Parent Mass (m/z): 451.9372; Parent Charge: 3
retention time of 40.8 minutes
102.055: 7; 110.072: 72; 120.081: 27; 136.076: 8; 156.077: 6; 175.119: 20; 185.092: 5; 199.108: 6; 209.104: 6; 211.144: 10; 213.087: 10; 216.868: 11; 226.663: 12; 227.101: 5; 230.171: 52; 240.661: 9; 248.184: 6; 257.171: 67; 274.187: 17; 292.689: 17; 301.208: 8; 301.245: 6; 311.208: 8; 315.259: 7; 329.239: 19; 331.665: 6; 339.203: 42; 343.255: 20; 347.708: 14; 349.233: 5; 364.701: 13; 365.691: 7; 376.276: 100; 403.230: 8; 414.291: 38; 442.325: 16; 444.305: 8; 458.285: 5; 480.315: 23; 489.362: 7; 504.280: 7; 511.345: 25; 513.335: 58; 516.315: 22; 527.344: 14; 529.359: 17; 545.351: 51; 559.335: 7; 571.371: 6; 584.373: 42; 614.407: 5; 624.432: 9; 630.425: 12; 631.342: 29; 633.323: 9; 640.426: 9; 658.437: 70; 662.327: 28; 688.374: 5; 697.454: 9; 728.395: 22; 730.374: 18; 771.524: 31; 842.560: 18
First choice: (+229.16)-AIPLPEEVTR (confidence 90%)
Chemical formula: C58[13C]4H105N14[15N]O18; Mass error: +2.3 ppm; Share of listed intensity explained: 16%; Backbone bonds with an ion: 7 of 9; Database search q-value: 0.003; Protein: Elongation factor-like GTPase 1 (Efl1, A6JCK4); Organism: Rattus norvegicus; Neutral mass: 1352.790 Da; Order not shown by the fragments: E7-T9
Assignments: imm E at 102.055 | y1+ at 175.119 | intact tag at 230.171 | b1+ at 301.208 | y6++ at 365.691 | b2+ at 414.291 | y4+ at 504.280 | b3+ at 511.345 | b4+ at 624.432 | y5+ at 633.323 | y6+ at 730.374
Likely interfering peptide: (+229.16)-LTTLLAHK(+229.16) (3+, m/z 452.30): y1+ at 376.276 | b2+ at 444.305 | y2+ at 513.335 | b3+ at 545.351 | y3+ at 584.373 | b4+ at 658.437 | y4+ at 697.454 | b5+ at 771.524 | b6+ at 842.560

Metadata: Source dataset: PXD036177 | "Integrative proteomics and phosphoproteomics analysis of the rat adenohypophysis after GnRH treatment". This sample is of Rattus norvegicus origin. Sample conditions: material: adenohypophysis; multiplexed conditions: negative control and GnRH (gonadorelin) treated. The sample was digested using trypsin. Precursors were fragmented using HCD; instrument: Q Exactive HF.